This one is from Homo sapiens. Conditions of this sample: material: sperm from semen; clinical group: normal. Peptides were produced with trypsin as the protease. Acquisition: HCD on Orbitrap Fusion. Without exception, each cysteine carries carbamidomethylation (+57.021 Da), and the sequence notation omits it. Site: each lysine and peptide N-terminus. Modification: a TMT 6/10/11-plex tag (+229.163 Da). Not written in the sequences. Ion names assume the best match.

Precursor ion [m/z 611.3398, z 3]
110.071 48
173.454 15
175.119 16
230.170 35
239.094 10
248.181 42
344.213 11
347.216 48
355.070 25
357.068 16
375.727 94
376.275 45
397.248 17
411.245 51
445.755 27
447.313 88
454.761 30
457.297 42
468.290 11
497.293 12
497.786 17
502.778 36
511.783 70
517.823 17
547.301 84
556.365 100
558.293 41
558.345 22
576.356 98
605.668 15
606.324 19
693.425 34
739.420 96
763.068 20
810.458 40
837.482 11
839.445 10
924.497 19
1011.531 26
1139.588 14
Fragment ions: 376.28 is y1 +K, 447.31 is y2 +A, 576.36 is y3 +E, 739.42 is y4 +Y, 810.46 is y5 +A, 924.50 is y6 +N, 1011.53 is y7 +S, 1139.59 is y9 +GA, 344.21 is b1 +N, 457.30 is b2 +I, 556.37 is b3 +V, 693.43 is b4 +H, 347.22 is b4++, 375.73 is b5++ +G, 411.25 is b6++ +A, 454.76 is b7++ +S, 511.78 is b8++ +N, 547.30 is b9++ +A, 558.35 is y3-H2O, 445.76 is b7-H2O++, 502.78 is b8-H2O++, 605.67 is precursor-NH3+++, 110.07 is immonium H, 230.17 is tag ion
Top hit: NIVHGASNAYEAK - 0.99
Modifications: only the fixed ones
Elemental formula: C75[13C]8H132N20[15N]2O24
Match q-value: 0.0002
Source protein: Thioredoxin domain-containing protein 3 (NME8, Q8N427)
Protein positions: 563-575
Protein's organism: Homo sapiens
Order not shown by the fragments: none